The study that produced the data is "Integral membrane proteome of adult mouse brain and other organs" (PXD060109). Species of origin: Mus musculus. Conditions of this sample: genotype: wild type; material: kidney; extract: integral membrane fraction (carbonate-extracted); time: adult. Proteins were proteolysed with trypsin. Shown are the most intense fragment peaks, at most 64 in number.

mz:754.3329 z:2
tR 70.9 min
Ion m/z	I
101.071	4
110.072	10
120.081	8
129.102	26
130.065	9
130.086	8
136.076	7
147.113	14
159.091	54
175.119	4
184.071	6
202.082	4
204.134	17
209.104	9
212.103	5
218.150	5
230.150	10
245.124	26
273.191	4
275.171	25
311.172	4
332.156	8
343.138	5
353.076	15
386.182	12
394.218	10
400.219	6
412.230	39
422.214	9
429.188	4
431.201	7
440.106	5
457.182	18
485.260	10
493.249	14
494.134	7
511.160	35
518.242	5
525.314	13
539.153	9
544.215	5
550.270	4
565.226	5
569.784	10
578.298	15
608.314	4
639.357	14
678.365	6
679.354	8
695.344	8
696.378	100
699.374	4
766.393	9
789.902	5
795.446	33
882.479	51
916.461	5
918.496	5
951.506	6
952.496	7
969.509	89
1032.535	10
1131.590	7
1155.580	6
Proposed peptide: GSGC(triox)WSSVGNIHAGK
ID confidence: fairly high
Theoretical neutral mass: 1506.6521 Da
Mass error: -0.6 ppm
Backbone bonds with an ion: 12 of 14
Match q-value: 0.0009
Protein: Meprin A subunit beta (Mep1b, Q61847)
Position in protein: 122-136
Species: Mus musculus
Observed mass: 1506.651 Da
Residues whose order the peaks leave open: G1-G3
Peak annotations: 696.378 [y7], 969.509 [y10], 159.091 [imm(W)], 882.479 [y9], 412.230 [y4], 511.160 [a5], 795.446 [y8], 129.102 [y1-H2O], 275.171 [y3], 204.134 [y2], 353.076 [b4], 578.298 [y11++], 147.113 [y1], 639.357 [y6], 525.314 [y5], 485.260 [y10++], 394.218 [y4-H2O], 110.072 [imm(H)], 569.784 [y11-NH3++], 422.214 [int GNIH], 539.153 [b5], 209.104 [int HA], 679.354 [y7-NH3], 130.086 [y1-NH3], 951.506 [y10-H2O], 1155.580 [y11], 184.071 [b3-H2O], 202.082 [b3]